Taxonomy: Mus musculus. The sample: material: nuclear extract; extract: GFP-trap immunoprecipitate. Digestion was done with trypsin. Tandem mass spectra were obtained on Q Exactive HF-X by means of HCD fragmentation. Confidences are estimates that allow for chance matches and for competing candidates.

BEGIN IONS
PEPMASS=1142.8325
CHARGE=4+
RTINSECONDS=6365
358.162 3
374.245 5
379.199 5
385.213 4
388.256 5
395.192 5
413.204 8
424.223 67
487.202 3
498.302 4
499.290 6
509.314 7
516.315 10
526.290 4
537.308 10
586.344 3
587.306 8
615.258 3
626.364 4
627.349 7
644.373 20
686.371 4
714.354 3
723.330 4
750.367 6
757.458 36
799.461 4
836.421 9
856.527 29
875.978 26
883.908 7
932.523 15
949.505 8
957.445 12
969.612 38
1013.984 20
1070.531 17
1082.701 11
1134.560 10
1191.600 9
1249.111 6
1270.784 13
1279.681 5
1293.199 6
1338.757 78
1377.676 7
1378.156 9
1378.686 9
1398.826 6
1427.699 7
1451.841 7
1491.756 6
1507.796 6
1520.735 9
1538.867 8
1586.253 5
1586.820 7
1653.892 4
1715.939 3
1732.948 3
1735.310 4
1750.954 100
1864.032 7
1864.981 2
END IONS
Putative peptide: KYSEELKSSQDELNDFIIQLDEEVEGMQSTILVLQQQLK (strong, 90%)
Explained intensity: 37%
Cleavages seen: 17 of 38
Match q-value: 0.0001
Protein: Pre-mRNA-splicing regulator WTAP (Wtap, Q9ER69)
Residues: 192-230
Fragment matches:
388.256	y3
516.315	y4
644.373	y5
757.458	y6
856.527	y7
969.612	y8
1082.701	y9
1270.784	y11
1398.826	y12
1715.939	y15
379.199	b3
750.367	b6
883.908	b15^2+
957.445	b16^2+
1013.984	b17^2+
1070.531	b18^2+
1134.560	b19^2+
498.302	y4-18
499.290	y4-17
627.349	y5-17
1735.310	b30-17^2+
358.162	internal DEL
374.245	internal FII
487.202	internal LDEE